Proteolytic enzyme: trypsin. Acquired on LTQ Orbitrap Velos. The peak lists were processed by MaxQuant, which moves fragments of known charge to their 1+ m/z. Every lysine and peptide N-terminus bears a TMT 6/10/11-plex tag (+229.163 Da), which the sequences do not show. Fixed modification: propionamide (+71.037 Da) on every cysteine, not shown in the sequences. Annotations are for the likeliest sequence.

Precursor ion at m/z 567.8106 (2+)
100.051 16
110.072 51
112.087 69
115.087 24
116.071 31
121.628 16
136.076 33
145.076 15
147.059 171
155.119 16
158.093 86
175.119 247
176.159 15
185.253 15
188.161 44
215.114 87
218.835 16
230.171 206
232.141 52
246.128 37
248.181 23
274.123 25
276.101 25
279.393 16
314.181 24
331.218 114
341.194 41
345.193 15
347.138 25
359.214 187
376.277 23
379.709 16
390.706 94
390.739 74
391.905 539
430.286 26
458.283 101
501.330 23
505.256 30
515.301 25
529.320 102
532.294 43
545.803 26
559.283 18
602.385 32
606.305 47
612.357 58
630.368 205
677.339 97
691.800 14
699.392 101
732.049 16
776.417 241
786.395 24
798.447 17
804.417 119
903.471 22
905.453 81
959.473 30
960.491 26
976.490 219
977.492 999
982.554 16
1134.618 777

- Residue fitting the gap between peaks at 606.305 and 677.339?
  The peaks are 71.034 apart, matching alanine (A) with residue mass 71.037.

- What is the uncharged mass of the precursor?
  Result 1133.607 Da; calc: (m/z − 1.00728) × 2.

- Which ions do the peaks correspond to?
  112.087: immonium R-NH3, 158.093: y1-NH3, 175.119: y1, 215.114: y2-NH3, 230.171: whole tag, 232.141: y2, 314.181: y3-NH3, 331.218: a1, 347.138: int. ATC, 359.214: b1, 430.286: a2, 458.283: b2, 501.330: a3, 505.256: y4, 529.320: b3, 606.305: y5, 612.357: b4-H2O, 630.368: b4, 677.339: y6, 776.417: y7, 804.417: b5, 1134.618: prec

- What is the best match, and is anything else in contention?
  1. EVATCVGR	0.99

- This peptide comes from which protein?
  Cell surface glycoprotein MUC18 (Mcam, Q8R2Y2), residues 159 to 166.

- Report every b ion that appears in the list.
  b1, b2, b3, b4 and b5.

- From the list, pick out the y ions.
  y1, y2, y4, y5, y6 and y7.

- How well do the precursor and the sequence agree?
  From the calculated m/z, 567.8106, an error of +0.1 ppm follows.